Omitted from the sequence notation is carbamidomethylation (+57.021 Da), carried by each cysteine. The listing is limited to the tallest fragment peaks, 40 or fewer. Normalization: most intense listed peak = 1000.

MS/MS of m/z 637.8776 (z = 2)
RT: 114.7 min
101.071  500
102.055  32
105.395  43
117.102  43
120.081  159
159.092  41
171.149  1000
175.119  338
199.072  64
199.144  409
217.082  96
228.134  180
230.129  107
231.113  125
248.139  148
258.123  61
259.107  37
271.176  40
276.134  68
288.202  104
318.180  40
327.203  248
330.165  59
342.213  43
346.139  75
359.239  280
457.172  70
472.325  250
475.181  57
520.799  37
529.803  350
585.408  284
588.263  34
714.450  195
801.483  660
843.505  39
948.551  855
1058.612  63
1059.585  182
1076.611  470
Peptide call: VVQFSELLAIR
Match confidence: very strong
Elemental formula: C59H99N15O16
Precursor mass error: +1.0 ppm
Intensity explained: 89%
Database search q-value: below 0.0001
Stretches of unproven order: none
Identified fragments: 175.119: y1; 288.202: y2; 359.239: y3; 472.325: y4; 585.408: y5; 714.450: y6; 801.483: y7; 948.551: y8; 1076.611: y9; 199.144: b2; 327.203: b3; 271.176: y2-NH3; 342.213: y3-NH3; 1059.585: y9-NH3; 529.803: y9-H2O^2+; 171.149: a2; 199.072: internal SE-H2O; 217.082: internal SE; 228.134: internal VQ; 248.139: internal QF-CO; 276.134: internal QF; 330.165: internal SEL; 101.071: Q immonium; 102.055: E immonium; 120.081: F immonium

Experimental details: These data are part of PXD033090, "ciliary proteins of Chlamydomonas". Sampled organism(s): Chlamydomonas reinhardtii. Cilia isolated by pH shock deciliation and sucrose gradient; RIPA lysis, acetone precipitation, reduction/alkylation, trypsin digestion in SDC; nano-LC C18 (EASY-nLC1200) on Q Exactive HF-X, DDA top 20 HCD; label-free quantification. Conditions of this sample: strain: 21gr (CC-1690, mt+); genotype: wild type; material: cilia. Protein cleavage by trypsin. The data were collected using HCD fragmentation.